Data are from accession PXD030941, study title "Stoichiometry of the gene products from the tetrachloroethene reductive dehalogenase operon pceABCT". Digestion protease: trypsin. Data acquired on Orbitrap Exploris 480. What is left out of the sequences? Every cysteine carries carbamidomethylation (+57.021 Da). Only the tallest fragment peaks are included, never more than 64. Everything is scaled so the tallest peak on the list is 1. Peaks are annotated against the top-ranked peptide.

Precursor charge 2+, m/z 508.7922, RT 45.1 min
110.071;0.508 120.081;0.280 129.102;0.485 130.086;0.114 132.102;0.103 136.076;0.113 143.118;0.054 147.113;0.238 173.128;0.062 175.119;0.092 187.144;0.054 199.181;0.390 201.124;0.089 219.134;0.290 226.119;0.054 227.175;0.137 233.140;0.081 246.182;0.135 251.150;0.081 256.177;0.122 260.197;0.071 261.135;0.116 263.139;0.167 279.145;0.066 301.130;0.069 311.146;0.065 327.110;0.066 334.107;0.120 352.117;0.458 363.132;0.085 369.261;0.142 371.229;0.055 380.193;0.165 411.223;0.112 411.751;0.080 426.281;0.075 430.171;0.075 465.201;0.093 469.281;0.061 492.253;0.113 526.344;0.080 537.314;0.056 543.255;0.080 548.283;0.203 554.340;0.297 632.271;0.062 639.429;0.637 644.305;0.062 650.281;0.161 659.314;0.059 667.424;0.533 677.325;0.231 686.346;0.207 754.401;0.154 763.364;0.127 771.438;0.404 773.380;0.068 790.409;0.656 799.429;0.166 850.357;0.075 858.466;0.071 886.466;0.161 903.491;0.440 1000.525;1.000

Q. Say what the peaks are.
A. 147.113 -> y1; 411.223 -> y3; 548.283 -> y4; 677.325 -> y5; 790.409 -> y6; 903.491 -> y7; 227.175 -> b2; 129.102 -> y1-H2O; 130.086 -> y1-NH3; 659.314 -> y5-H2O; 773.380 -> y6-NH3; 886.466 -> y7-NH3; 199.181 -> a2; 380.193 -> int(IEH); 430.171 -> int(EHY); 543.255 -> int(IEHY); 110.071 -> imm H; 136.076 -> imm Y

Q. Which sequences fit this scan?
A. ILIEHYTK
Estimated confidence: 0.99
Other contenders: none in contention